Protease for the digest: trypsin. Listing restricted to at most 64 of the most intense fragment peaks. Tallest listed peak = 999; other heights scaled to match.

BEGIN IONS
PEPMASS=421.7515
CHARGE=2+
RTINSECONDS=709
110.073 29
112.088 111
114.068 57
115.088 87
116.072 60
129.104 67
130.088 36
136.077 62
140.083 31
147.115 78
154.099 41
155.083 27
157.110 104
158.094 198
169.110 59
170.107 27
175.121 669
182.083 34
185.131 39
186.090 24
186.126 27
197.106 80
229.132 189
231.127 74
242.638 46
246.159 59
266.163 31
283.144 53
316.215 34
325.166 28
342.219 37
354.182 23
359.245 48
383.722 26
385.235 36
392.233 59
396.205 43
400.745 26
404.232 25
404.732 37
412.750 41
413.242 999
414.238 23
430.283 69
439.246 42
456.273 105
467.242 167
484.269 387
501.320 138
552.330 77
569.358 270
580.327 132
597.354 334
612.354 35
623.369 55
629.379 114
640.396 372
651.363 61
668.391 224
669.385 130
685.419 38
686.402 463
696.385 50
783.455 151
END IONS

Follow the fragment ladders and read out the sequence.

The 2+ precursor at m/z 421.7515 corresponds to a neutral mass of 841.488 Da.

Start at 19.018 (water plus a proton) and follow the y series from the C-terminus:
y1 175.121: +156.103 = R
y2 246.159: +71.038 = A
y3 359.245: +113.086 = L/I
y4 430.283: +71.038 = A
y5 501.320: +71.037 = A
y6 629.379: +128.059 = Q
y7 686.402: +57.023 = G
MH+ - last y ion: 156.09 = R

b series, N-terminal residue first, counted from a proton (1.007):
b? 484.269: +483.262 = an unread stretch
b? 597.354: +113.085 = L/I
b? 668.391: +71.037 = A
Between the last b ion and the whole peptide (MH+ - H2O): 156.09 = R

We match the spectrum to RGQAALAR, calculated mass 841.488 Da. The steps do not tell L from I, so the letters chosen there are not shown by the ladders.

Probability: 99%
What each peak is: 175.121 (y1+), 246.159 (y2+), 359.245 (y3+), 430.283 (y4+), 501.320 (y5+), 629.379 (y6+), 686.402 (y7+), 484.269 (b5+), 242.638 (b5++), 597.354 (b6+), 668.391 (b7+), 157.110 (y1-H2O+), 158.094 (y1-NH3+), 229.132 (y2-NH3+), 342.219 (y3-NH3+), 612.354 (y6-NH3+), 197.106 (b2-NH3+), 325.166 (b3-NH3+), 396.205 (b4-NH3+), 467.242 (b5-NH3+), 580.327 (b6-NH3+), 651.363 (b7-NH3+), 456.273 (a5+), 569.358 (a6+), 640.396 (a7+), 412.750 (parent-H2O++), 413.242 (parent-NH3++), 185.131 (int. AL), 186.090 (int. GQ), 112.088 (imm(R-NH3))